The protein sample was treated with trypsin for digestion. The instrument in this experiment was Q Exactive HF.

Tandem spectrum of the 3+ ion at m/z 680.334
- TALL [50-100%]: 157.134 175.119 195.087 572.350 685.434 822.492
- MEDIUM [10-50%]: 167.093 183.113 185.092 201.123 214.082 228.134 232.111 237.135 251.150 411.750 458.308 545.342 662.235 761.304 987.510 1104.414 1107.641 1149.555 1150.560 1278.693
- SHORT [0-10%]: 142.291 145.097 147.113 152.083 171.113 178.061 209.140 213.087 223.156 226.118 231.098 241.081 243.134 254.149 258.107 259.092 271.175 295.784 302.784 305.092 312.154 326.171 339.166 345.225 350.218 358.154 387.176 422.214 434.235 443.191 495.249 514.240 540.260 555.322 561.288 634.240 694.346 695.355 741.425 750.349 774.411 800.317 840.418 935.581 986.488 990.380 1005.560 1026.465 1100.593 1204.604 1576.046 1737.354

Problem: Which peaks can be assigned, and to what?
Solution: y6 at 685.434 | y1 at 175.119 | y7 at 822.492 | y5 at 572.350 | y12 at 1278.693 | y7^2+ at 411.750 | b11 at 1104.414 | y4 at 458.308 | b6 at 662.235 | b7 at 761.304 | b3 at 305.092 | y3 at 345.225 | a6 at 634.240 | b8-18 at 800.317 | y8 at 935.581 | internal-GNIH at 422.214 | y5-17 at 555.322 | internal-YGH at 358.154 | b10 at 990.380

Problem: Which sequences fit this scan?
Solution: SC(+57.02)GYGHVGDGNIHLNIAVR - 0.99